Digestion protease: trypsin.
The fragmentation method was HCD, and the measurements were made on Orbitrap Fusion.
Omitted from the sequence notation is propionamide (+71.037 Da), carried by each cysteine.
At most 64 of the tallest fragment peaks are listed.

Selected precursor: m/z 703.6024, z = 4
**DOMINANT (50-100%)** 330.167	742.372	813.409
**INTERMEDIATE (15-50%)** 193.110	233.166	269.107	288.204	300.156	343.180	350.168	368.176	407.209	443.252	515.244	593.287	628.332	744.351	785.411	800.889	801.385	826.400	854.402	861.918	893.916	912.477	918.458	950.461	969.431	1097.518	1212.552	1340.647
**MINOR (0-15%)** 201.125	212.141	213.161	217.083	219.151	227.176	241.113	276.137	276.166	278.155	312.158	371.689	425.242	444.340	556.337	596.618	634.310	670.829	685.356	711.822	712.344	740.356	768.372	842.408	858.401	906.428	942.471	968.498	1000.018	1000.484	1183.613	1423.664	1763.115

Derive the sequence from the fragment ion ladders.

A neutral mass of 2810.380 Da follows from the precursor at m/z 703.6024 with charge 4+.

y ladder, read from the C-terminal end, beginning with water plus a proton (19.018):
y2 276.166: +257.148 = a gap that may be E + K, or R + T (this step gives no order)
y3 407.209: +131.043 = M
y4 593.287: +186.078 = W
y5 740.356: +147.069 = F
y6 854.402: +114.046 = N
y7 969.431: +115.029 = D
y8 1097.518: +128.087 = K
y9 1212.552: +115.034 = D
y10 1340.647: +128.095 = K
Subtracting the last y ion from MH+: 1470.74 = a gap, left open

b-ion series, N-terminus onward, starting at 1.007 (a proton):
b2 269.107: +268.100 = a gap that may be H + M (this step gives no order)
b3 368.176: +99.069 = V
b4 515.244: +147.068 = F
b5 628.332: +113.088 = L/I
b6 685.356: +57.024 = G
b7 742.372: +57.016 = G
b8 813.409: +71.037 = A
b9 912.477: +99.068 = V

Across the two ladders, b 912.477 to the complement of y 1340.647: 559.27 = a gap, left open

Partial sequence: <gap 268.100>VFLGGAV<gap 559.27>KDKDNFWM<gap 257.148>. Read L as L or I.

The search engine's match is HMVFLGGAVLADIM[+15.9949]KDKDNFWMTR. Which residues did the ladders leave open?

- HM: calculated 268.099, observed 268.100
- LADIM[+15.9949]: calculated 559.268, observed 559.27
- TR: calculated 257.149, observed 257.148
The peptide's calculated mass is 2810.371 Da.

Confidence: 0.99
Peak annotations: 213.161 is internal VL; 241.113 is a2; 269.107 is b2; 276.137 is internal M[+15.9949]K; 276.166 is y2; 300.156 is internal LAD; 343.180 is b6²⁺; 350.168 is b3-H2O; 368.176 is b3; 371.689 is b7²⁺; 407.209 is y3; 515.244 is b4; 593.287 is y4; 628.332 is b5; 670.829 is y10²⁺; 685.356 is b6; 712.344 is y11-CH4SO²⁺; 740.356 is y5; 742.372 is b7; 744.351 is y11²⁺; 785.411 is a8; 800.889 is y12²⁺; 801.385 is y12²⁺ isotope; 813.409 is b8; 826.400 is y13-CH4SO²⁺; 854.402 is y6; 858.401 is y13²⁺; 861.918 is y14-CH4SO²⁺; 893.916 is y14²⁺; 912.477 is b9; 918.458 is y15-CH4SO²⁺; 950.461 is y15²⁺; 969.431 is y7; 1097.518 is y8; 1212.552 is y9; 1340.647 is y10